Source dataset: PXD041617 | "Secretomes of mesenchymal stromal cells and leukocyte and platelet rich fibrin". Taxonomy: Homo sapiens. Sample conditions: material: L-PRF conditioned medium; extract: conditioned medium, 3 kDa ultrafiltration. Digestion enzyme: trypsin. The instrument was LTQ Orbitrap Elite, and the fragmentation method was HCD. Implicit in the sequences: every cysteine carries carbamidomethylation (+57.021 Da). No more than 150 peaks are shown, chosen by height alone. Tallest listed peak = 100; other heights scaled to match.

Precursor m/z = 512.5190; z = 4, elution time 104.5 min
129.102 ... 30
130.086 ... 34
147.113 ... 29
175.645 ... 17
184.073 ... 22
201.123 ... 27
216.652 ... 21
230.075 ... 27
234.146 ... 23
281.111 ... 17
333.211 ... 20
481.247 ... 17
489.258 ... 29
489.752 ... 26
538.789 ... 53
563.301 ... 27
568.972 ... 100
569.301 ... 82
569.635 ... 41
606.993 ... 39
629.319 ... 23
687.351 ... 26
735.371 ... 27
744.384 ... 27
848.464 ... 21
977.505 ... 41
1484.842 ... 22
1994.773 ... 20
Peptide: NDLTREEIVELMRDVSK 99%
Modified residues: none
Mass error: +2.6 ppm
Explained intensity: 63%
Cleavages seen: 9 of 16
Protein's organism: Homo sapiens
Measured neutral mass: 2046.047 Da
Interpreted peaks: y(1) +K 147.11, y(2) +S 234.15, y(3) +V 333.21, y(6) +MRD 735.37, y(7) +L 848.46, y(8) +E 977.51, y(8) 2+ 489.26, y(9) 2+ +V 538.79, y(14) 3+ 568.97, b(2) +ND 230.08, y(1)-H2O 129.10, y(1)-NH3 130.09, y(14) 3+ 13C 569.30, y(14) 3+ 13C2 569.64